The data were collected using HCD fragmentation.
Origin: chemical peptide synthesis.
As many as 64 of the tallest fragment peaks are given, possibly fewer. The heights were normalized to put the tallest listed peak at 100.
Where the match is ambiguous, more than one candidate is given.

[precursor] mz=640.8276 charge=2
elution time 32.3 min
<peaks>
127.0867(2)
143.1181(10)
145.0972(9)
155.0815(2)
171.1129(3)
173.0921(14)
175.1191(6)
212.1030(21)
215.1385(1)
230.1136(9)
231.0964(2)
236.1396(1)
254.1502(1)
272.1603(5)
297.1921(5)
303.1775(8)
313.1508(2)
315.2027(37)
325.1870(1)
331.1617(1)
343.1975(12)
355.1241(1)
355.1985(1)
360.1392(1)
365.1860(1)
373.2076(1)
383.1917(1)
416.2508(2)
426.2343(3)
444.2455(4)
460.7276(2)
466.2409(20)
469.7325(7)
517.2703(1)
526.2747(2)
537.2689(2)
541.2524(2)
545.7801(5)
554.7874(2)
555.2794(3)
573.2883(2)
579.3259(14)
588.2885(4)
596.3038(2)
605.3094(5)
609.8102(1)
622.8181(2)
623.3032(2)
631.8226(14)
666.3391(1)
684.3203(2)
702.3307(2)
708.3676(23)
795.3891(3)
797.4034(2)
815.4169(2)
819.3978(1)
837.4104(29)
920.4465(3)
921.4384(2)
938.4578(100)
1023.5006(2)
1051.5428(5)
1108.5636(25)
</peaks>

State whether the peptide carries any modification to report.
Nope.

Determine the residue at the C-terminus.
Arginine [R].

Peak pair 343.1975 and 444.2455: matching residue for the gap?
Difference 101.0480, in line with threonine (T) (residue mass 101.0477).

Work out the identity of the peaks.
143.1181 internal-GI-CO, 145.0972 a2, 155.0815 b2-H2O, 171.1129 internal-GI, 173.0921 b2, 175.1191 y1, 212.1030 b3-H2O, 215.1385 internal-IT, 230.1136 b3, 231.0964 internal-TE, 254.1502 internal-TGI-H2O, 272.1603 internal-TGI, 303.1775 y2, 315.2027 a4, 325.1870 b4-H2O, 343.1975 b4, 360.1392 internal-TEE, 373.2076 internal-TGIT, 416.2508 a5, 426.2343 b5-H2O, 444.2455 b5, 460.7276 y7-H2O^2+, 466.2409 y3, 469.7325 y7^2+, 517.2703 y8-H2O^2+, 526.2747 y8^2+, 545.7801 y9-H2O^2+, 554.7874 y9^2+, 555.2794 b6-H2O, 573.2883 b6, 579.3259 y4, 596.3038 y10-H2O^2+, 605.3094 y10^2+, 631.8226 precursor-H2O^2+, 684.3203 b7-H2O, 702.3307 b7, 708.3676 y5, 797.4034 b8-H2O, 815.4169 b8, 819.3978 y6-H2O, 837.4104 y6, 920.4465 y7-H2O, 921.4384 y7-NH3, 938.4578 y7, 1051.5428 y8, 1108.5636 y9

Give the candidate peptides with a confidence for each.
ATGITEELYQR
Conf.: 0.99